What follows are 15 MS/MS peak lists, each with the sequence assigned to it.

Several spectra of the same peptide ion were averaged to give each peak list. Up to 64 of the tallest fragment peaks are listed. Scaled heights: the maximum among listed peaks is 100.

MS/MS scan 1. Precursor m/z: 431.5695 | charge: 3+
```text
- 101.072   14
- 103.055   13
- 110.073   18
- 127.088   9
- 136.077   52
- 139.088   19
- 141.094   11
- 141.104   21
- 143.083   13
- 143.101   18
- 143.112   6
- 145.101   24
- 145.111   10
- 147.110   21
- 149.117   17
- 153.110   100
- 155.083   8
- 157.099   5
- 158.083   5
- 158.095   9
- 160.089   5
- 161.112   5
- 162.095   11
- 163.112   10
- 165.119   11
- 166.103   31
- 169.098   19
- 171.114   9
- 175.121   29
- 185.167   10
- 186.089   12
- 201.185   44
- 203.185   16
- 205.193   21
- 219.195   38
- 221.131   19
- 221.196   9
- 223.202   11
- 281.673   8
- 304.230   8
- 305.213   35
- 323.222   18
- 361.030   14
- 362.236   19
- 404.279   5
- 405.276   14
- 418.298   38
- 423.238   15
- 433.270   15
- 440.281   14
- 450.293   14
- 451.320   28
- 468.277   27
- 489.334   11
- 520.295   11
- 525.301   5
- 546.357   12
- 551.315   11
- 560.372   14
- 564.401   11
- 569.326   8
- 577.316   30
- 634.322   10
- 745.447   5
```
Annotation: 136.077 Imm-Y, 158.095 y1-17, 175.121 y1, 305.213 cleaved tag, 423.238 y3, 440.281 a1, 468.277 b1, 520.295 y4, 551.315 b2-18, 569.326 b2, 577.316 y5
Assignment: [+304.2054]-YTFGPTFR
How sure: 0.99
Close rivals: nothing close

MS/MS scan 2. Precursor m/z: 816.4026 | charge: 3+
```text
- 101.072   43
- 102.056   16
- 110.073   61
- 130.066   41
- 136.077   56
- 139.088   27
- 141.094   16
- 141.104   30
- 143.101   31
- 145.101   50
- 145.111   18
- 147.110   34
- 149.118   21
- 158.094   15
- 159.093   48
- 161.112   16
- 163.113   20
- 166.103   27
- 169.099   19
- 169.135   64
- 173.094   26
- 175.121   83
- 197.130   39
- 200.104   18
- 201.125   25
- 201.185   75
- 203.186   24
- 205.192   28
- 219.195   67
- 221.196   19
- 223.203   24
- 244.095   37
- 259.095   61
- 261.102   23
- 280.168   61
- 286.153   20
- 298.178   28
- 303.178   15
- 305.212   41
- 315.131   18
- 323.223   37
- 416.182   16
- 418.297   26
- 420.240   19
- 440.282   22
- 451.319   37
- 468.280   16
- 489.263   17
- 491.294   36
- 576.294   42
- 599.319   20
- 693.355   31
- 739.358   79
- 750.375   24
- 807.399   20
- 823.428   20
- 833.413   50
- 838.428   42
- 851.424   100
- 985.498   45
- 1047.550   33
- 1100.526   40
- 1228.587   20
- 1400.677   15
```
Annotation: 101.072 Imm-Q, 136.077 Imm-Y, 158.094 y1-17, 159.093 Imm-W, 175.121 y1, 280.168 internal TPV-18, 286.153 y2-17, 298.178 internal TPV, 303.178 y2, 305.212 cleaved tag, 315.131 internal AQD, 416.182 internal TAQD, 489.263 y3, 491.294 b1, 576.294 y4, 693.355 b3, 739.358 y5, 750.375 b4, 823.428 a5, 833.413 b5-18, 838.428 y6, 851.424 b5, 985.498 y7, 1047.550 b7, 1100.526 y8, 1228.587 y9, 1400.677 y11
Assignment: [+304.2054]-WSDGTPVTAQDFVYSWQR
How sure: 0.99
Close rivals: nothing close

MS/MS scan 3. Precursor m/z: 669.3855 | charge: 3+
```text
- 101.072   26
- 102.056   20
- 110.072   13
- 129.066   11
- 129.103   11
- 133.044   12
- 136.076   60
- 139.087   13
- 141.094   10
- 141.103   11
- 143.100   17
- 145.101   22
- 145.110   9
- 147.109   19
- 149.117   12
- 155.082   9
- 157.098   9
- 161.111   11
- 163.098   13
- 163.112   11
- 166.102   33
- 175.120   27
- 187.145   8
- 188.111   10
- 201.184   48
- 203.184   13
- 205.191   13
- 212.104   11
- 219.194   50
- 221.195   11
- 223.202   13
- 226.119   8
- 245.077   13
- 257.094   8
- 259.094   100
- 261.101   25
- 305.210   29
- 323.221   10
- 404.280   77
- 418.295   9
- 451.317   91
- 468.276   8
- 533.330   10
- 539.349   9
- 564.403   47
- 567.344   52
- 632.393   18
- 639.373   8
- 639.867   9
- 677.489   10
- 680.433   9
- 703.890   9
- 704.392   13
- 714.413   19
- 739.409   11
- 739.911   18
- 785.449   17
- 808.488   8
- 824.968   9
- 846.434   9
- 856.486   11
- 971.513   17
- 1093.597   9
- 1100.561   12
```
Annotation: 101.072 Imm-Q, 102.056 Imm-E, 136.076 Imm-Y, 305.210 cleaved tag, 404.280 b1, 451.317 y1, 539.349 a2, 564.403 y2, 567.344 b2, 677.489 y3, 714.413 b3, 785.449 b4, 856.486 b5, 971.513 b6, 1100.561 b7
Assignment: [+304.2054]-VYFAADEQTLLK[+304.2054]
How sure: 0.99
Close rivals: nothing close

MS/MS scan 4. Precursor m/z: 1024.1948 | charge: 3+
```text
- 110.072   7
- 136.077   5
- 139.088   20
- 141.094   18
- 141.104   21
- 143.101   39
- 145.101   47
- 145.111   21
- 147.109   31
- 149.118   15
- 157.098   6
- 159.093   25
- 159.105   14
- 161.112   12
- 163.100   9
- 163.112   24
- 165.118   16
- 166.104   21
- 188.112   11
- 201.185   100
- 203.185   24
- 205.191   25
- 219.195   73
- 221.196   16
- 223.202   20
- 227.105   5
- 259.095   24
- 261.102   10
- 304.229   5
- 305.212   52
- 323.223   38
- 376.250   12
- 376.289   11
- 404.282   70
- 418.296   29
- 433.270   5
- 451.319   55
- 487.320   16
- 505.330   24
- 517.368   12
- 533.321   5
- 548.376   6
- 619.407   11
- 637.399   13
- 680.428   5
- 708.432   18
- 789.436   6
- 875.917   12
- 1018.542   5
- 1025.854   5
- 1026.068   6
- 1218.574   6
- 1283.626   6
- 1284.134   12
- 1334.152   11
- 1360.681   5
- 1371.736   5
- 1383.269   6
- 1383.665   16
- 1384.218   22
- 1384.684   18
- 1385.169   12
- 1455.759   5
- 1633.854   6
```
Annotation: 159.093 Imm-W, 305.212 cleaved tag, 376.289 a1, 404.282 b1, 451.319 y1, 487.320 b2-18, 505.330 b2, 637.399 y2, 708.432 y3, 1283.626 y19^2, 1284.134 y19^2 isotope, 1334.152 y20^2
Assignment: [+304.2054]-VTPNMSTWRPC[+57.0215]DQVESAVAWK[+304.2054]
How sure: 0.90
Close rivals: nothing close

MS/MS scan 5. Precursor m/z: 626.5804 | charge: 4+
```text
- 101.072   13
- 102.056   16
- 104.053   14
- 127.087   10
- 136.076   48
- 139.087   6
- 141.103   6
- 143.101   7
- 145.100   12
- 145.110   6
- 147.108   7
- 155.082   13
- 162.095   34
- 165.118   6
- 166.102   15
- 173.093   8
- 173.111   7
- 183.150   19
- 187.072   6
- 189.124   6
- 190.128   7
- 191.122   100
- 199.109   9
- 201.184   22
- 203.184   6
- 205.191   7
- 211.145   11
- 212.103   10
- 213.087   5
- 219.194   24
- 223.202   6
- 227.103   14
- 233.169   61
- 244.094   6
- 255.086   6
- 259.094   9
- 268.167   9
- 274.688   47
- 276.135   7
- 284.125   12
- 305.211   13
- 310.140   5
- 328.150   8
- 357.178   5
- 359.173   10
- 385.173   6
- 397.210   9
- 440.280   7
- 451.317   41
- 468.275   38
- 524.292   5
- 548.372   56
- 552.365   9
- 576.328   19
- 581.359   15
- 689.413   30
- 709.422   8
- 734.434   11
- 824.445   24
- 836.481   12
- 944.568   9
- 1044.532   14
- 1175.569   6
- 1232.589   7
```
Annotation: 101.072 Imm-Q, 102.056 Imm-E, 104.053 Imm-M, 136.076 Imm-Y, 268.167 internal PLG, 274.688 y2^2, 284.125 internal GPE, 305.211 cleaved tag, 310.140 internal PET-18, 328.150 internal PET, 357.178 internal LQD, 385.173 internal GPET, 397.210 internal PLGE, 440.280 a1, 451.317 y1, 468.275 b1, 548.372 y2, 581.359 b2, 709.422 b3, 734.434 y4, 824.445 b4, 944.568 y6, 1044.532 b6, 1175.569 b7, 1232.589 b8
Assignment: [+304.2054]-YLQDYGMGPETPLGEPK[+304.2054]
How sure: 0.99
Close rivals: nothing close

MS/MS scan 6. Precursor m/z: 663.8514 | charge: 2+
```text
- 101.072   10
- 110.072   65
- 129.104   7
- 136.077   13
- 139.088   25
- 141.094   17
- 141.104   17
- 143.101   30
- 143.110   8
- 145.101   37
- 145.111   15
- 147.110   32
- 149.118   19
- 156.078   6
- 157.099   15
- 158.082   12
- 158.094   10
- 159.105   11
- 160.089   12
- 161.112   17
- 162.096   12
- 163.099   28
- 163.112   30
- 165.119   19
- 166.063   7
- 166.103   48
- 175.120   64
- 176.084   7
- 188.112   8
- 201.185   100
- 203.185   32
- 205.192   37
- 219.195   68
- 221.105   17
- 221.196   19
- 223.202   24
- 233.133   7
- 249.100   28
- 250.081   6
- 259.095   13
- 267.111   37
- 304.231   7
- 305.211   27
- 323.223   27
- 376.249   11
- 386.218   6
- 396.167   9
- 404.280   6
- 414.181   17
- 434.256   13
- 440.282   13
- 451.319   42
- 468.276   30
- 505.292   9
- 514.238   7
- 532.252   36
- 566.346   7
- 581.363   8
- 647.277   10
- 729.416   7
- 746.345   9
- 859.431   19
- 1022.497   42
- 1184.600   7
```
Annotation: 101.072 Imm-Q, 136.077 Imm-Y, 158.094 y1-17, 175.120 y1, 305.211 cleaved tag, 440.282 a1, 468.276 b1, 514.238 y4-18, 532.252 y4, 581.363 b2, 647.277 y5, 746.345 y6, 859.431 y7
Assignment: [+304.2054]-YLVDQNDR
How sure: 0.99
Close rivals: nothing close

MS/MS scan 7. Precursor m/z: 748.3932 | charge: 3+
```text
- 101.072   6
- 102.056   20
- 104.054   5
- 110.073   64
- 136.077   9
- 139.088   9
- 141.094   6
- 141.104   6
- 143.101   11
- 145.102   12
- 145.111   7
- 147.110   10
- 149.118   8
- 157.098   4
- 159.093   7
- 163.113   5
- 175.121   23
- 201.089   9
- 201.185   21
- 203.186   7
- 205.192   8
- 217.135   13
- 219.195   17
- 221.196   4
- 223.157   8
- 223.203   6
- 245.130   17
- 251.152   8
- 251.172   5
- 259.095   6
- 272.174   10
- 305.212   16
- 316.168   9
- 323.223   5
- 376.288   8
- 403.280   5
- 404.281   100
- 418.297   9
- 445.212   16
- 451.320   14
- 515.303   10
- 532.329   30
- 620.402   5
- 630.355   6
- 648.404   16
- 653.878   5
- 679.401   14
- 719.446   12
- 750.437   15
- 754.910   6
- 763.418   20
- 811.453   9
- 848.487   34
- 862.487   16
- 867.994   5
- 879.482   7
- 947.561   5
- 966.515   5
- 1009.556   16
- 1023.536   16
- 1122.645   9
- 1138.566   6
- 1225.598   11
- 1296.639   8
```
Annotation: 102.056 Imm-E, 175.121 y1, 305.212 cleaved tag, 316.168 internal PFA, 376.288 a1, 404.281 b1, 445.212 internal PFAE, 515.303 y4-17, 532.329 y4, 648.404 b3, 679.401 y5, 719.446 b4, 750.437 y6, 848.487 b5, 879.482 y7, 947.561 b6, 966.515 y8, 1023.536 y9, 1138.566 y10, 1225.598 y11, 1296.639 y12
Assignment: [+304.2054]-VPFAEVASDGSEAFPFLR
How sure: 0.99
Close rivals: nothing close

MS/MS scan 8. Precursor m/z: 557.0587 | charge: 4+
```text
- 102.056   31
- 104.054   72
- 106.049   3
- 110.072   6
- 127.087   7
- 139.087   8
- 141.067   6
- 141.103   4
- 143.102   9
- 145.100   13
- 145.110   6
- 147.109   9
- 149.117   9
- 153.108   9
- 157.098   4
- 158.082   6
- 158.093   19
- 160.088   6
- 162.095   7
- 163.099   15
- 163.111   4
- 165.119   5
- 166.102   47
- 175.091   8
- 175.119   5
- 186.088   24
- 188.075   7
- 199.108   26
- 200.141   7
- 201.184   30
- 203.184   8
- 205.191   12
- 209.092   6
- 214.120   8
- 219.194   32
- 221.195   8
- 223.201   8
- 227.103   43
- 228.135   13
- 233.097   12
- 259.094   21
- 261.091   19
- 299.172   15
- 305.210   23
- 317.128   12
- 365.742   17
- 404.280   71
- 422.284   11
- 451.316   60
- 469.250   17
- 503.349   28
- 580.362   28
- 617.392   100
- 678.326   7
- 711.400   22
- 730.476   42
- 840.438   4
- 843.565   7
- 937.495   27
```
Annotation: 102.056 Imm-E, 104.054 Imm-M, 158.093 internal NA-28, 186.088 internal NA, 199.108 internal EP-28, 200.141 internal NI-28, 209.092 internal EP-18, 214.120 internal VN, 227.103 internal EP, 228.135 internal NI, 233.097 internal ME-28, 261.091 internal ME, 299.172 internal INA, 305.210 cleaved tag, 317.128 internal NAM, 404.280 b1, 451.316 y1, 469.250 y5^2, 503.349 b2, 580.362 y2, 617.392 b3, 711.400 y3, 730.476 b4, 840.438 y4, 843.565 b5, 937.495 y5
Assignment: [+304.2054]-VVNIINAMEPEMEK[+304.2054]
How sure: 0.99
Close rivals: nothing close

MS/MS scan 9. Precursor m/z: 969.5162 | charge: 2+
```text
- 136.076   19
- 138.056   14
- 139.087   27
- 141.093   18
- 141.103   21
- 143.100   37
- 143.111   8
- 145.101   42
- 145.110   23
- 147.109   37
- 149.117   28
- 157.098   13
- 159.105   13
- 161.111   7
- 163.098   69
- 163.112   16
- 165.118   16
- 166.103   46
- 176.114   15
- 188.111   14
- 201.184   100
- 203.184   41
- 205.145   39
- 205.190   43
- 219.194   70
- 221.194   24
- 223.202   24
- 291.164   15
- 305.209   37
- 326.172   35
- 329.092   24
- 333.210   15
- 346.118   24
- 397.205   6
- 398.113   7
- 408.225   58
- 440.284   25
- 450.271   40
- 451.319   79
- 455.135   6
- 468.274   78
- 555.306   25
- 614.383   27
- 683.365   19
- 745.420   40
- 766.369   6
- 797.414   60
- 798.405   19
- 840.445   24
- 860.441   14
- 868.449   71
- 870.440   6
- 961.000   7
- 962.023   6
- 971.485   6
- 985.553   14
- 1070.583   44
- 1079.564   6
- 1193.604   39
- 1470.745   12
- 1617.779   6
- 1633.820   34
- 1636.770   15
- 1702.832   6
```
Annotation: 136.076 Imm-Y, 305.209 cleaved tag, 326.172 internal PLD, 397.205 internal APLD, 440.284 a1, 451.319 y1, 468.274 b1, 555.306 b2, 614.383 y2, 683.365 b3, 745.420 y3, 797.414 b4, 798.405 b4 isotope, 840.445 a5, 860.441 y4, 868.449 b5, 961.000 p-17^2, 1070.583 y6, 1193.604 b8, 1470.745 y10
Assignment: [+304.2054]-YSQNAPLDMYK[+304.2054]
How sure: 0.99
Close rivals: nothing close

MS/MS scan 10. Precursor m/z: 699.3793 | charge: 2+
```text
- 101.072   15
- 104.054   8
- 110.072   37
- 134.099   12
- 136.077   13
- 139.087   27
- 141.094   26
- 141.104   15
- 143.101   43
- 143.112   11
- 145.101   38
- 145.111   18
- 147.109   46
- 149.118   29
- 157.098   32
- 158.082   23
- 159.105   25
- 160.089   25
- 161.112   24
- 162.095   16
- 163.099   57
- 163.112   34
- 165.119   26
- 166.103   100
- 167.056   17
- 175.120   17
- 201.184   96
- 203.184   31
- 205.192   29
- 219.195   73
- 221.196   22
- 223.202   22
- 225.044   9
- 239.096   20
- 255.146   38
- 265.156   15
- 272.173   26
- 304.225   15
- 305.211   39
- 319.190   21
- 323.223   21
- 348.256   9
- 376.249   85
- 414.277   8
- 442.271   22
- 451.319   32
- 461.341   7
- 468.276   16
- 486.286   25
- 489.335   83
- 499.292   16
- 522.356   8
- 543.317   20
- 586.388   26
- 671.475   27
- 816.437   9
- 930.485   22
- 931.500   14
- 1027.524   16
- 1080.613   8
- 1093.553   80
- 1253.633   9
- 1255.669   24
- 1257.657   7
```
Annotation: 101.072 Imm-Q, 104.054 Imm-M, 136.077 Imm-Y, 175.120 y1, 255.146 y2-17, 272.173 y2, 305.211 cleaved tag, 468.276 b1, 499.292 y4, 816.437 y7, 930.485 y8, 931.500 y8 isotope, 1027.524 b6
Assignment: [+304.2054]-YNSVMQVPR
How sure: 0.90
Close rivals: nothing close

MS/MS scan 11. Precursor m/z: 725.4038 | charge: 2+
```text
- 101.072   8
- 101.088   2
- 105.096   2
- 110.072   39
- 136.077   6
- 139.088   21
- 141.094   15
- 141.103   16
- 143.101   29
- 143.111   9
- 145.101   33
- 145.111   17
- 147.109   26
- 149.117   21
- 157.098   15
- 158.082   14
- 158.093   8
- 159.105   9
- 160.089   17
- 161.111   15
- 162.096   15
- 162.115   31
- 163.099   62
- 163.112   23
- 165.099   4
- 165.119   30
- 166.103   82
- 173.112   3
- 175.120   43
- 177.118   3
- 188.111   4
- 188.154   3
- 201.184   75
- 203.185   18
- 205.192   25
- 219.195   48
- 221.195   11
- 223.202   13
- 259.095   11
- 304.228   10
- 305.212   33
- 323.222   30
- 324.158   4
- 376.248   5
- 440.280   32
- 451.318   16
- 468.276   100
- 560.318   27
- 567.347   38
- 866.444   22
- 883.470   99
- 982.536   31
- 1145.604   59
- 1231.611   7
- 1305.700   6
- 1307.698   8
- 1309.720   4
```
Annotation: 101.072 Imm-Q, 136.077 Imm-Y, 158.093 y1-17, 175.120 y1, 305.212 cleaved tag, 324.158 internal PPE, 440.280 a1, 468.276 b1, 560.318 y5, 567.347 b2, 866.444 y8-17, 883.470 y8, 982.536 y9
Assignment: [+304.2054]-YVPPEGQSLR
How sure: 0.90
Close rivals: nothing close

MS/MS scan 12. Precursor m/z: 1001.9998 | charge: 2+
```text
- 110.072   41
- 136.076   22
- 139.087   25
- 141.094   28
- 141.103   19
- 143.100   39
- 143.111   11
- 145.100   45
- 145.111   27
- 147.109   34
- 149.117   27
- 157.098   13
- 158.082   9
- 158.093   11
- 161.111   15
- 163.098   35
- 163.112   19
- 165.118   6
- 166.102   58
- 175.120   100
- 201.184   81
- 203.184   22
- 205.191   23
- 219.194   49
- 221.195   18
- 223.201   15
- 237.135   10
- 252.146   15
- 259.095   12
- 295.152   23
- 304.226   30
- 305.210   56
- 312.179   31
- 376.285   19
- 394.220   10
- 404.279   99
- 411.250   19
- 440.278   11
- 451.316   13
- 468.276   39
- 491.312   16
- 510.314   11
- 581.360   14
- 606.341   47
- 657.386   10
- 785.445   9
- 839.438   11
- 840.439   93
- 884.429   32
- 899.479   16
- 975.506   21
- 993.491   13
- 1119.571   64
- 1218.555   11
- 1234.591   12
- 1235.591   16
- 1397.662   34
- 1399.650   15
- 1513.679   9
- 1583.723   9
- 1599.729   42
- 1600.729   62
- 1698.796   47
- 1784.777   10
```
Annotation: 110.072 Imm-H, 136.076 Imm-Y, 158.093 y1-17, 175.120 y1, 295.152 y2-17, 305.210 cleaved tag, 312.179 y2, 376.285 a1, 394.220 y3-17, 404.279 b1, 411.250 y3, 491.312 b2, 510.314 y4, 606.341 b3, 657.386 y5, 785.445 y6, 884.429 b5, 899.479 y7, 993.491 p-17^2, 1119.571 y9, 1218.555 b8, 1234.591 y10, 1235.591 y10 isotope, 1397.662 y11, 1599.729 y13, 1600.729 y13 isotope
Assignment: [+304.2054]-VSDYDGYNQFVVHR
How sure: 0.99
Close rivals: nothing close

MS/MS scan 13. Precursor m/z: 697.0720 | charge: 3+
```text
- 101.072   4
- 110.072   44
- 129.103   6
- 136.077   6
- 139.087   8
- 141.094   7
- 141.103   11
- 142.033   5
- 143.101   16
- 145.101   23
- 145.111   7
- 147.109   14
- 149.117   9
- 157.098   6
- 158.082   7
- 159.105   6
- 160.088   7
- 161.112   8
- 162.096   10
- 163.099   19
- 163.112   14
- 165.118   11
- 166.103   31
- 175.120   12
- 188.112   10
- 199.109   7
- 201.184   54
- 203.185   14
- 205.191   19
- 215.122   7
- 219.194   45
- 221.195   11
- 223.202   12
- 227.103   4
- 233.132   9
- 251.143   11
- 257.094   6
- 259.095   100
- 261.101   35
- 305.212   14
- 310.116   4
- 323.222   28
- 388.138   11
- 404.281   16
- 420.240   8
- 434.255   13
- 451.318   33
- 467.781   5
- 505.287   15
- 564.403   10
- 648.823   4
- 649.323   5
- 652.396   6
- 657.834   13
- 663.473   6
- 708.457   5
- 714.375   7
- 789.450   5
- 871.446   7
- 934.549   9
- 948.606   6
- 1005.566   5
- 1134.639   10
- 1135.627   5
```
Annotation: 110.072 Imm-H, 305.212 cleaved tag, 404.281 b1, 451.318 y1, 564.403 y2, 648.823 b9-17^2, 649.323 b9-17^2 isotope, 652.396 b3, 663.473 y3, 789.450 b4, 948.606 y6
Assignment: [+304.2054]-VTFHTNHGDIVIK[+304.2054]
How sure: 0.90
Close rivals: nothing close

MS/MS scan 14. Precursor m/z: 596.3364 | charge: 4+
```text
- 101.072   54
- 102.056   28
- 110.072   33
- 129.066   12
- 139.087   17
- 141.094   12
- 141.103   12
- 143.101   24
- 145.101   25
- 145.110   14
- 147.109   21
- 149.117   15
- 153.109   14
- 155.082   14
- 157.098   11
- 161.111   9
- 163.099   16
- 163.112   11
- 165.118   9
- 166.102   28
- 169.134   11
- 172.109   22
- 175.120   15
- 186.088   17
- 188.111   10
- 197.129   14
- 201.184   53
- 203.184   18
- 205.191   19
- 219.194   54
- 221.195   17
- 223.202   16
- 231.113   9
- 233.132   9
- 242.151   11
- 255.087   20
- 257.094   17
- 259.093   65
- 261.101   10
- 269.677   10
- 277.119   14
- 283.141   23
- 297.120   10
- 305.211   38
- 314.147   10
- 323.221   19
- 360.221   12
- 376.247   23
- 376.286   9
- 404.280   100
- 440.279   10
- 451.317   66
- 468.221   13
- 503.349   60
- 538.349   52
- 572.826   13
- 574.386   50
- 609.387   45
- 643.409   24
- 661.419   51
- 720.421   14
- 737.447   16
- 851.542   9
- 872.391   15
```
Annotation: 101.072 Imm-Q, 102.056 Imm-E, 269.677 y2^2, 283.141 internal PGQ, 305.211 cleaved tag, 314.147 internal QGQ, 360.221 y4-18^2, 376.286 a1, 404.280 b1, 451.317 y1, 468.221 internal PGQGQ, 503.349 b2, 538.349 y2, 574.386 b3, 609.387 y3, 643.409 b4-18, 661.419 b4, 737.447 y4
Assignment: [+304.2054]-VVASPGQGQQFEIQASK[+304.2054]
How sure: 0.99
Close rivals: nothing close

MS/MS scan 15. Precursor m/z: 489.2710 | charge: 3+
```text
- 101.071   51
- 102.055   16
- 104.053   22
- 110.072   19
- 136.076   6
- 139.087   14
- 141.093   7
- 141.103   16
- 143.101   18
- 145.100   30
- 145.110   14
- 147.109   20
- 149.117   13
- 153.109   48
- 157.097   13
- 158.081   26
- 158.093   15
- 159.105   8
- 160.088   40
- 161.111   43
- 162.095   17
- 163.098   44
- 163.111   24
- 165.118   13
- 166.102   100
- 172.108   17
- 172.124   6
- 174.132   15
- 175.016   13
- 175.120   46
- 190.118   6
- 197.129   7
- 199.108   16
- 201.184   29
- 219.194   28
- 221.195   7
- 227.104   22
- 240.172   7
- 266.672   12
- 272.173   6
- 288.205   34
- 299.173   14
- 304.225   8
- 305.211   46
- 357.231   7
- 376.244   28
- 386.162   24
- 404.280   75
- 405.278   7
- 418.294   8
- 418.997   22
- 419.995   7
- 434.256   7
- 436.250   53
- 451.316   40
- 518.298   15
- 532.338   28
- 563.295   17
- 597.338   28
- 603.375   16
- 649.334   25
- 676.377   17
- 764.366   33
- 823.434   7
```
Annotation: 101.071 Imm-Q, 102.055 Imm-E, 104.053 Imm-M, 158.093 y1-17, 175.120 y1, 288.205 y2, 299.173 internal QAV, 305.211 cleaved tag, 404.280 b1, 405.278 b1 isotope, 518.298 y4, 532.338 b2, 603.375 b3, 649.334 y5, 764.366 y6
Assignment: [+304.2054]-VQAVDMTELR
How sure: 0.99
Close rivals: nothing close

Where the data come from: The analysed material came from Escherichia coli. Dissociation method: HCD.